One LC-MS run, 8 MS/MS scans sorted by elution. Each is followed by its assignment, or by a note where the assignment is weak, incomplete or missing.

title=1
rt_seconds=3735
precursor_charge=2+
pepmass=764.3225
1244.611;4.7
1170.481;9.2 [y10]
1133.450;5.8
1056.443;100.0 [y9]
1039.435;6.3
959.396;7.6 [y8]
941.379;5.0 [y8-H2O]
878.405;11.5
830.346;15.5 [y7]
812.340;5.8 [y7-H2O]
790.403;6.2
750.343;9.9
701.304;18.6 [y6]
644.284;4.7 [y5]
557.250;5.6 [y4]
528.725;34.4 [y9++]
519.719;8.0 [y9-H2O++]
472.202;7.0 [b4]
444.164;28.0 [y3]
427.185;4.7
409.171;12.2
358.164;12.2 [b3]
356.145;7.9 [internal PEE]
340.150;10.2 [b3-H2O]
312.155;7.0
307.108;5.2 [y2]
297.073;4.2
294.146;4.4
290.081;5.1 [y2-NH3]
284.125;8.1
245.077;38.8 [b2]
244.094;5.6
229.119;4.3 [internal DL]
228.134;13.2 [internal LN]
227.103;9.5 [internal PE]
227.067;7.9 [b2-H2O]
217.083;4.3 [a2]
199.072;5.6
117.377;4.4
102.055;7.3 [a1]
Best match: EDLNPEEGSIHQC(cam), 0.99
Formula: C61H94N18O26S
Backbone bonds with an ion: 10 of 12
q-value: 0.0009
Neutral mass: 1526.630 Da
Specificity: one end was not made by the enzyme
Order taken from the database: E1-D2, Q12-C13

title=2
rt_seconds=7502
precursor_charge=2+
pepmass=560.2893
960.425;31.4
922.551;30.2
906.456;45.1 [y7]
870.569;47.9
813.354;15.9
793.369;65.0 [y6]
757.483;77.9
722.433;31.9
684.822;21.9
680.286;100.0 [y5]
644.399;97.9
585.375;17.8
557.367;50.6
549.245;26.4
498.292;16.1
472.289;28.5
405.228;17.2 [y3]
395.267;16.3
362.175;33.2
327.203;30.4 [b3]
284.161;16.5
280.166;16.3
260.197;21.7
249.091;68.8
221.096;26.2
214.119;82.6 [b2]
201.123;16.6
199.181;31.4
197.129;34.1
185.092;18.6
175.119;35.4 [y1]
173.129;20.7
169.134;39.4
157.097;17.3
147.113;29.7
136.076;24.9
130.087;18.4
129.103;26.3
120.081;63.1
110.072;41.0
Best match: VNLIC(cam)DVMR, 0.90
Formula: C46H82N14O14S2
Backbone bonds with an ion: 5 of 8
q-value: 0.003
Neutral mass: 1118.564 Da
Order taken from the database: V1-N2, C5-D6, V7-M8

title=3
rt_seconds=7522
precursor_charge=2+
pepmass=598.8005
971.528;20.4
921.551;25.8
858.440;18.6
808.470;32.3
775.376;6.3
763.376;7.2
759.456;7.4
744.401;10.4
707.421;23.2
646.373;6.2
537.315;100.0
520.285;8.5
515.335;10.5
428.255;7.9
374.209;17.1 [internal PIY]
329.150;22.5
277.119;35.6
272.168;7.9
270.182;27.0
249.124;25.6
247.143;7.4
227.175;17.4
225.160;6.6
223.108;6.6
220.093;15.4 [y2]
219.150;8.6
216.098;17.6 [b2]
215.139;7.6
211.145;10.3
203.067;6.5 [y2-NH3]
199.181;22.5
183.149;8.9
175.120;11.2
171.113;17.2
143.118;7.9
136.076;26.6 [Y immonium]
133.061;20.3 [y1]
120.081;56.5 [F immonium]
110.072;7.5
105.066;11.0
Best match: SQPIYIQFSN, 0.55
Neutral mass: 1195.586 Da

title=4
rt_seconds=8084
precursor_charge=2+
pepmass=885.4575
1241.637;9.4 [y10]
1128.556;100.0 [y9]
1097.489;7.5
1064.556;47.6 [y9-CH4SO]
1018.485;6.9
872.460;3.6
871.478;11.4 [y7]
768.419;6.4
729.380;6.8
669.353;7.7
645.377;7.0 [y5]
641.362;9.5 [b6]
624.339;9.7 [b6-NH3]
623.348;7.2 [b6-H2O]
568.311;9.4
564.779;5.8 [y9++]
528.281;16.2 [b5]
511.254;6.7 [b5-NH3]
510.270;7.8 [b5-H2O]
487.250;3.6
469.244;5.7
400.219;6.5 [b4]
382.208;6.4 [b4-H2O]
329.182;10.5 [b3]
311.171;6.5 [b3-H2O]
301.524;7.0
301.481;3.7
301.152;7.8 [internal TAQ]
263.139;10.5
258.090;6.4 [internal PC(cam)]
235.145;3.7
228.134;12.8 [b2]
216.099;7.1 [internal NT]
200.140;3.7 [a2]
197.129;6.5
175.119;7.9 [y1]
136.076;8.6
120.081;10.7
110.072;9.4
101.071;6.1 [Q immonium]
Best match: LNTAQIPC(cam)PEPIM(ox)LR with an M+1 precursor, 0.99
Formula: C76H129N21O23S2
Backbone bonds with an ion: 8 of 14
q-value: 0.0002
Neutral mass: 1768.900 Da (M+1 peak)
Order taken from the database: L1-N2, P7-C8, P9-E10, P11-L14

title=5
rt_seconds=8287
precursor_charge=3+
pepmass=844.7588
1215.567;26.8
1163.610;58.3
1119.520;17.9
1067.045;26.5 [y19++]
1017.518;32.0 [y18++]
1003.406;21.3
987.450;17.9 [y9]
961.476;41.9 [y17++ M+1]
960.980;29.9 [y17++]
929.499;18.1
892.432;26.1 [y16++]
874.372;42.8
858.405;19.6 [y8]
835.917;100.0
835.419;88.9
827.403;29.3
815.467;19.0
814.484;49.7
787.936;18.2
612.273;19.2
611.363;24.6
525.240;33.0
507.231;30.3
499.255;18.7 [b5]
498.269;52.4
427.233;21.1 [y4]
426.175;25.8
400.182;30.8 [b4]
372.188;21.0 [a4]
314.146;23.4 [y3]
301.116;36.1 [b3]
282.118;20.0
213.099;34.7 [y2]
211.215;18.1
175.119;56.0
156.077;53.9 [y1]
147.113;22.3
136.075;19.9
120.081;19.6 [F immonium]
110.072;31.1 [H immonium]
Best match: ADNVVLHRPFEPAVEGTLC(cam)LTGH, 0.99
Formula: C111H174N32O34S
Backbone bonds with an ion: 11 of 22
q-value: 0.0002
Neutral mass: 2531.255 Da
Specificity: one end was not made by the enzyme
Order taken from the database: A1-N3, R8-V14, G16-C19

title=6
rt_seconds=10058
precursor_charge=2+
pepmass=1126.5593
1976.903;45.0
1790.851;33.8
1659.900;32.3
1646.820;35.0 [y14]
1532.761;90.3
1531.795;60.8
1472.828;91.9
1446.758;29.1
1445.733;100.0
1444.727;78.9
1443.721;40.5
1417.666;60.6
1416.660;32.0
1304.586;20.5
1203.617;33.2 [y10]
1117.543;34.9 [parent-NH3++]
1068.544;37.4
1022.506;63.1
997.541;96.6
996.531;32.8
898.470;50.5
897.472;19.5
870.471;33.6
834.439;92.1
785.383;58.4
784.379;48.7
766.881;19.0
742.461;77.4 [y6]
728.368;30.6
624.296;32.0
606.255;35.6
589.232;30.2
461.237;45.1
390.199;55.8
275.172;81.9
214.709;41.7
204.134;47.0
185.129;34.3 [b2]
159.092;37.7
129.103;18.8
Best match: ALADYASENLEAM(ox)NPPLFLR with an M+1 precursor, 0.60
Neutral mass: 2251.104 Da (M+1 peak)

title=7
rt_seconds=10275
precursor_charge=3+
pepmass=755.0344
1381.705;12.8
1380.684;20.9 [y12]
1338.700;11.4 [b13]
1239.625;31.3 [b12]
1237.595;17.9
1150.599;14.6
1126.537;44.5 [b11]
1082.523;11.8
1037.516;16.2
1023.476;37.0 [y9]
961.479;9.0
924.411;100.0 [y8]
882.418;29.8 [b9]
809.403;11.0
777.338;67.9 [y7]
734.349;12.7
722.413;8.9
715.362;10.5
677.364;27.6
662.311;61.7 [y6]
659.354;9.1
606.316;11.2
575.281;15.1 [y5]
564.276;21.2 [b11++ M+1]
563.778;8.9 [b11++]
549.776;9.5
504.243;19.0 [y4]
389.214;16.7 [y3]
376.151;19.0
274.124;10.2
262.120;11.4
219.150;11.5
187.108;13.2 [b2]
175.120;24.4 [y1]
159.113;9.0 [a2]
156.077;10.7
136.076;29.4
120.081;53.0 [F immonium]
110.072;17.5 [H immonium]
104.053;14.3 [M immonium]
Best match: VSMELGGHAPFIVFDSADVDR with an M+1 precursor, 0.99
Formula: C100H152N26O32S
Backbone bonds with an ion: 11 of 20
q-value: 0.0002
Neutral mass: 2262.081 Da (M+1 peak)
Order taken from the database: V1-S2, M3-A9, P10-F11, V19-D20

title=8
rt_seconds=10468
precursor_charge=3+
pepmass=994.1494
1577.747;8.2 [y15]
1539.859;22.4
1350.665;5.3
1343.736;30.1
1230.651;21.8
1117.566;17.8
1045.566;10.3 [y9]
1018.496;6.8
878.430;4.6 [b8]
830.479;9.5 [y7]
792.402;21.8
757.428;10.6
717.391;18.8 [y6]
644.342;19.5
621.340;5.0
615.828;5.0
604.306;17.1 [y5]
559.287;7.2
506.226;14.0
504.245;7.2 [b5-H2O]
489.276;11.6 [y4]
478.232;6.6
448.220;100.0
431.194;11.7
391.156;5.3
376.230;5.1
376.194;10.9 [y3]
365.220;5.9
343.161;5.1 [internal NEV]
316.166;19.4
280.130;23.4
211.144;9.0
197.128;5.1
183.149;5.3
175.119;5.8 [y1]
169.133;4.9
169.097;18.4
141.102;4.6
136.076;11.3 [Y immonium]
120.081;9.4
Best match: SAYSILNEVQQAVSDGGSESQILDLSNR, 0.90
Formula: C124H202N36O49
Backbone bonds with an ion: 9 of 27
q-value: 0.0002
Neutral mass: 2979.426 Da
Specificity: one end was not made by the enzyme
Order taken from the database: S1-E8, V9-V13, S14-E19, S20-Q21, S26-N27

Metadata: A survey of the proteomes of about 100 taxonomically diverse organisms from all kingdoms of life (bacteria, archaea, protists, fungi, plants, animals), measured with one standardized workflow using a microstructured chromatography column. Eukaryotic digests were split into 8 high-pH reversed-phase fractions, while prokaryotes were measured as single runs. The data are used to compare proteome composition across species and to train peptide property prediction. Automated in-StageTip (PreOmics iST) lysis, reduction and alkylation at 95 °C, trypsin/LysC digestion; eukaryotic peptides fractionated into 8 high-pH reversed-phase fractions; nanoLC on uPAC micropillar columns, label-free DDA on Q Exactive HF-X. Experimental condition: organism: Gallus gallus; fraction: high-pH fraction 7. Enzyme used for proteolysis: trypsin. For these spectra the fragmentation method was HCD.